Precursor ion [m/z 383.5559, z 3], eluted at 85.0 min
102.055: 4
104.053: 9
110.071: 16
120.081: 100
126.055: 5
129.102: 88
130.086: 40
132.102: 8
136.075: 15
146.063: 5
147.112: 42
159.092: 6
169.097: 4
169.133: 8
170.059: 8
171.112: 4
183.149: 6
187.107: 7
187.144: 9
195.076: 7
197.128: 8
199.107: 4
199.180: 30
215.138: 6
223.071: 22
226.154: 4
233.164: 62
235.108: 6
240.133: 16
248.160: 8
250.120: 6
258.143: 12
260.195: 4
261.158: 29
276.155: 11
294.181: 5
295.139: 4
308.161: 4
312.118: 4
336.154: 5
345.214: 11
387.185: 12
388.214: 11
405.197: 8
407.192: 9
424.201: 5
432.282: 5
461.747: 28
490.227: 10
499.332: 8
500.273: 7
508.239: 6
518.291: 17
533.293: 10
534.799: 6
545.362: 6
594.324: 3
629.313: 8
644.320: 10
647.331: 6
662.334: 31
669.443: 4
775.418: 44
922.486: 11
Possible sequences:
* ILFLEKEEK (0.99)
Mods: none; Precursor mass error: -2.6 ppm; Matched intensity: 66%; Bond coverage: 8 of 8; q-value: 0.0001; Protein match: Amyloid beta A4 precursor protein-binding family B member 1-interacting protein (APBB1IP, Q7Z5R6); Location: 255-263; Taxon: Homo sapiens; Stretches of unproven order: none
Assignments:
102.06 E immonium
120.08 F immonium
129.10 y1-18
130.09 y1-17
147.11 y1
199.18 a2
233.16 int. LF-28
258.14 y2-18
261.16 int. LF
276.16 y2
387.19 y3-18
388.21 y6^2
405.20 y3
461.75 y7^2
500.27 int. LEKE
518.29 y8^2
533.29 y4
644.32 y5-18
662.33 y5
775.42 y6
922.49 y7

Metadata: The sample is from Homo sapiens. Enzyme used for proteolysis: trypsin. Frag. method: HCD.